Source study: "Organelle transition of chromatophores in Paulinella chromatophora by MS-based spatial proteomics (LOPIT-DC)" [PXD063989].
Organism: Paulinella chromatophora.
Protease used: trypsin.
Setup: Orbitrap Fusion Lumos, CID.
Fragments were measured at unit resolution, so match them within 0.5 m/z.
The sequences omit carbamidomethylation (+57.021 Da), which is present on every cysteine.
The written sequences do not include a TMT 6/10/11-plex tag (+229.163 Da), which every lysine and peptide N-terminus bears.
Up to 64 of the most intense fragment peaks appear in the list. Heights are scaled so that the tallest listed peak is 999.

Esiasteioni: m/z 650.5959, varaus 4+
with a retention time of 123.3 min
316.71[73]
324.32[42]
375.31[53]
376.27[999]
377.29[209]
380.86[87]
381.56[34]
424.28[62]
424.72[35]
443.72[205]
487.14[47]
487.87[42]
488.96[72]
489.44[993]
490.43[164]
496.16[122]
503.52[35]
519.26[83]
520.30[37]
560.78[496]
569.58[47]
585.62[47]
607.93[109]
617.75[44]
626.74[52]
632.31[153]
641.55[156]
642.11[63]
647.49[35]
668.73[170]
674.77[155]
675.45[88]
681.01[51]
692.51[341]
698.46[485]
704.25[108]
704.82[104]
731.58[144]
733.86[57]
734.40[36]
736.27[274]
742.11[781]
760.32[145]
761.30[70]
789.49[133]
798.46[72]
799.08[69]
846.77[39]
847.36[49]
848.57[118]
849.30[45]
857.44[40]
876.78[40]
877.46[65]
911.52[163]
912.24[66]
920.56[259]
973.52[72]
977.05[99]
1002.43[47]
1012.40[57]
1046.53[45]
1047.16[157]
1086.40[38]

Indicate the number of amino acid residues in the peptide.
20 residues long.

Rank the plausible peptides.
FAALQSGSFNDVEDELSALK (high, 99%)

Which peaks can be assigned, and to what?
y1: 376.27
y5^2 or b5^2: 380.86
y2: 489.44
y2+i: 490.43
b3: 519.26
b3+i: 520.30
b4: 632.31
y4: 647.49
y10^2: 674.77
b11-18^2: 675.45
y11^2: 731.58
b12^2: 733.86
b5 or y5: 760.32
b13-18^2: 789.49
b13^2: 798.46
y13^2: 848.57
b15-18^2 or y15-18^2: 911.52
y15^2 or b15^2: 920.56
b8-18: 973.52
b16^2: 977.05
b18-18^2: 1047.16

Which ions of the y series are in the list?
y1, y2, y4, y10, y11 and y13.